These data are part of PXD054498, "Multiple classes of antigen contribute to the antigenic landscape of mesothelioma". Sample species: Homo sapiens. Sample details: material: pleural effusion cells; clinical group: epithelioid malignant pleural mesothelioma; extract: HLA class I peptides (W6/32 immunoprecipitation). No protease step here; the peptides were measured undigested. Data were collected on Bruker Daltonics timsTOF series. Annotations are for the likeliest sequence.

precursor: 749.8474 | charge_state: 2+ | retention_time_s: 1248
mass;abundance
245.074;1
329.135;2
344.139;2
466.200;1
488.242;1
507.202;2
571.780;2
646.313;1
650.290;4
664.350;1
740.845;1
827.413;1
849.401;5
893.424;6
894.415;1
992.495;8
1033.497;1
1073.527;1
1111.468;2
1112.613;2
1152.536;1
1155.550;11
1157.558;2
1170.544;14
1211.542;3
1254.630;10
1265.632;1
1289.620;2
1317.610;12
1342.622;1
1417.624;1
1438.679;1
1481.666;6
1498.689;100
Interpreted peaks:
245.074: b2
344.139: b3
466.200: y3
488.242: y8-NH3++
507.202: b4
650.290: y5
740.845: precursor-H2O++
849.401: b7
893.424: y7
894.415: y7 isotope
992.495: y8
1033.497: b9
1152.536: b10-H2O
1155.550: y9
1170.544: b10
1254.630: y10
1289.620: a11
1317.610: b11
1498.689: precursor
Peptide call: DEVYVSRPSHFY
Est. probability: 99%
Lower-ranked matches: none found
PTMs: none
Share of listed intensity explained: 86%
Backbone bonds with an ion: 8 of 11
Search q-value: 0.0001
Protein match: Signal transducer and activator of transcription 2 (STAT2, P52630)
Protein positions: 830-841
Taxon: Homo sapiens
Residues the ladder does not order: D1-E2, S6-R7, P8-S9